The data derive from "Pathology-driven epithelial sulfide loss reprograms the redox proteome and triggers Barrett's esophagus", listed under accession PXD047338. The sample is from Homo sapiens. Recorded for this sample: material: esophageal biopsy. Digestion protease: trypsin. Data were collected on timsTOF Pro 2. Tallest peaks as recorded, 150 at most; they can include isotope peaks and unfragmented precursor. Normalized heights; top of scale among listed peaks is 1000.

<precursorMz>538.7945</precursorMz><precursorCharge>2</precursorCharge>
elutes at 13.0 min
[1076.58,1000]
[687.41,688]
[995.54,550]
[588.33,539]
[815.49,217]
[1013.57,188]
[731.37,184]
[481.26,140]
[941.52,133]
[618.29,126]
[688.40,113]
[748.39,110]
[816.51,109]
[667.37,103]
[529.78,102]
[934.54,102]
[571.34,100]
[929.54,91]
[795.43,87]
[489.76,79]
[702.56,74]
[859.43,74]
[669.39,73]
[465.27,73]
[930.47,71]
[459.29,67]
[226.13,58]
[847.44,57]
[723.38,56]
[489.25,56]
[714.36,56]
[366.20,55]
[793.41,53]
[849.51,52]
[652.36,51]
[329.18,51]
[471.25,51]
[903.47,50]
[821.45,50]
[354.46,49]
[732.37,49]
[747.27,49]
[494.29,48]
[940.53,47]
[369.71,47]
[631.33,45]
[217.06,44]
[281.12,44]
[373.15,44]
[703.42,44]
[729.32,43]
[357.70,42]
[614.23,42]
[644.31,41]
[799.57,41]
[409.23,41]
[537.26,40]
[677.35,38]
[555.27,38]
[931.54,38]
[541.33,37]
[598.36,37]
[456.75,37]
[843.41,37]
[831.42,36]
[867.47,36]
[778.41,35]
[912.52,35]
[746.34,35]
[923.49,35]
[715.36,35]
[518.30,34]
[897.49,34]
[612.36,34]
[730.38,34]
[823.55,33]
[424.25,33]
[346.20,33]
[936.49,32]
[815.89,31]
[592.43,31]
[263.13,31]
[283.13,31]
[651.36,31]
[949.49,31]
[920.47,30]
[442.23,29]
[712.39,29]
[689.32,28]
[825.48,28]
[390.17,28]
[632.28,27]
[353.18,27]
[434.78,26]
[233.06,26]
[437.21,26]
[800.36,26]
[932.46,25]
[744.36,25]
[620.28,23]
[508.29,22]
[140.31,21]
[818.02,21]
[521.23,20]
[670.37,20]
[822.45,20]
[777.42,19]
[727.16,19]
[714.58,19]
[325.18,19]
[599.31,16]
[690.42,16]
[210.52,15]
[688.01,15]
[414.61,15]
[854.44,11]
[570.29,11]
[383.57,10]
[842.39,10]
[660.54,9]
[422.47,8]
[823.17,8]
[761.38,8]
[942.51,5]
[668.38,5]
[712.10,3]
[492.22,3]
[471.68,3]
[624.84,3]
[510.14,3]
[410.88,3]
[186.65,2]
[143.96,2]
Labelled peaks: [(346.20, "y3 +QAK"), (459.29, "y4 +L"), (588.33, "y5 +E"), (687.41, "y6 +V"), (815.49, "y7 +K"), (929.54, "y8 +N"), (465.27, "y8++"), (390.17, "b3 +M[Oxidation]NK"), (489.25, "b4 +V"), (618.29, "b5 +E"), (731.37, "b6 +L"), (366.20, "b6++"), (859.43, "b7 +Q"), (930.47, "b8 +A"), (329.18, "y3-NH3"), (669.39, "y6-H2O"), (670.37, "y6-NH3"), (912.52, "y8-NH3"), (456.75, "y8-NH3++"), (373.15, "b3-NH3"), (714.36, "b6-NH3"), (529.78, "precursor-H2O++"), (1076.58, "precursor"), (442.23, "int ELQA"), (715.36, "b6-NH3 isotope"), (732.37, "b6 isotope")]
Candidates, best first:
- M[Oxidation]NKVELQAK, probability 99%
Modified residues: oxidation on M1
Formula: C45H81N13O15S
Calculated mass: 1075.5696 Da
Error: +4.5 ppm
Matched intensity: 45%
Bond coverage: 8 of 8
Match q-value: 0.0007
Residues the ladder does not order: none